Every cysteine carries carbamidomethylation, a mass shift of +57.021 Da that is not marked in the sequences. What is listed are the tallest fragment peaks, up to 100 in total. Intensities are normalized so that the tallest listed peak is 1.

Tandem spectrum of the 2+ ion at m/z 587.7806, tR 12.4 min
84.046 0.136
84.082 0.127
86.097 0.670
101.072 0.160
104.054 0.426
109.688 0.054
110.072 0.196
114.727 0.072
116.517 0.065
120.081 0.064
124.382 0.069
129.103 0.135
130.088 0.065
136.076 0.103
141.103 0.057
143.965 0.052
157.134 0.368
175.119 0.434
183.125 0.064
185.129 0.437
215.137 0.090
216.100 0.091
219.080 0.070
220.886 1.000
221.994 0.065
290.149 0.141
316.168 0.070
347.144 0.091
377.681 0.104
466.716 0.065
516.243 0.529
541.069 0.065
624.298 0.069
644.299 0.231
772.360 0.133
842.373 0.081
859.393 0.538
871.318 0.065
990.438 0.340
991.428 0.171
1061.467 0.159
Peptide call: LAMSQQPEDR (confident, 99%)
Monoisotopic mass: 1173.5448 Da
Error: +1.6 ppm
Bond coverage: 8 of 9
Taxon: Toxoplasma gondii
Order not fixed by the main ion series: P7-E8
Fragment annotation: {"imm(L/I)": 86.097, "y7": 859.393, "y4": 516.243, "b2": 185.129, "y1": 175.119, "imm(M)": 104.054, "a2": 157.134, "y8": 990.438, "y5": 644.299, "imm(Q)": 101.072, "y9": 1061.467, "y2": 290.149, "imm(E-H2O)": 84.046, "y6": 772.360, "y6-H2O^2+": 377.681, "internal-SQ": 216.100, "y7-NH3": 842.373, "internal-MS": 219.080, "b3": 316.168}

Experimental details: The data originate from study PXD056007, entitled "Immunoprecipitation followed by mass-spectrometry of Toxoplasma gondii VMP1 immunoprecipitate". In terms of species, the sample is from Toxoplasma gondii RH. Sample details: strain: RH TIR1; material: tachyzoites grown in human foreskin fibroblasts; genotype: parental (RHTIR1); treatment: no auxin (IAA); time: 48 h post-infection; extract: anti-HA immunoprecipitate. Protease used: trypsin. Fragmentation: HCD; instrument: Q Exactive HF.